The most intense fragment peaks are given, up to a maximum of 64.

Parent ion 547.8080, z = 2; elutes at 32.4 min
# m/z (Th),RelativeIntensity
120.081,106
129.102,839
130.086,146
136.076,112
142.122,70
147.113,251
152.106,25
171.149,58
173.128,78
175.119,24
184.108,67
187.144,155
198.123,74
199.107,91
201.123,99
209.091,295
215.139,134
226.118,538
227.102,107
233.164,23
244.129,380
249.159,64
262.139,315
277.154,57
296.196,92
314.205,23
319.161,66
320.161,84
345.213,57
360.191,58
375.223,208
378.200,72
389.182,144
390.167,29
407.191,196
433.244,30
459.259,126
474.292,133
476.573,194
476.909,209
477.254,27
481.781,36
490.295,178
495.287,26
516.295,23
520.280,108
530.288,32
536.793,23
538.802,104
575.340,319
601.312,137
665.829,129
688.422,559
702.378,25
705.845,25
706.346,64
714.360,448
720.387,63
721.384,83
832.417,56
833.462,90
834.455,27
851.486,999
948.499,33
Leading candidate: N(+0.98)KYLTVIDK (0.99)
PTMs: deamidation on N1; Calculated mass: 1093.6019 Da; Error: -0.4 ppm; Intensity explained: 71%; Backbone bonds with an ion: 8 of 8; From protein: Thyrotropin receptor (TSHR, P16473); Residues: 210-218; Taxon: Homo sapiens; Neutral mass: 1093.601 Da
Assigned peaks: y7 = 851.486 | y1-H2O = 129.102 | y6 = 688.422 | b2-H2O = 226.118 | b2 = 244.129 | y5 = 575.340 | y2 = 262.139 | y1 = 147.113 | y3 = 375.223 | b3 = 407.191 | y8²⁺ = 490.295 | internal-LT-CO = 187.144 | y1-NH3 = 130.086 | b3-H2O = 389.182 | internal-LT = 215.139 | y4 = 474.292 | imm. Y = 136.076 | b4 = 520.280 | b2-NH3 = 227.102 | parent-H2O²⁺ = 538.802 | internal-TV = 201.123 | internal-LTV-H2O = 296.196 | internal-TV-CO = 173.128 | internal-YLT = 378.200 | internal-YL-CO = 249.159 | b6 = 720.387 | internal-YLT-H2O = 360.191 | internal-YL = 277.154 | y8-NH3²⁺ = 481.781 | b8 = 948.499 | b3-NH3 = 390.167 | y7-NH3 = 834.455 | b6-H2O = 702.378 | internal-LTV = 314.205

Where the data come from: Sample origin: Homo sapiens. The peptides come from proteins digested with trypsin. Fragmentation was done with HCD.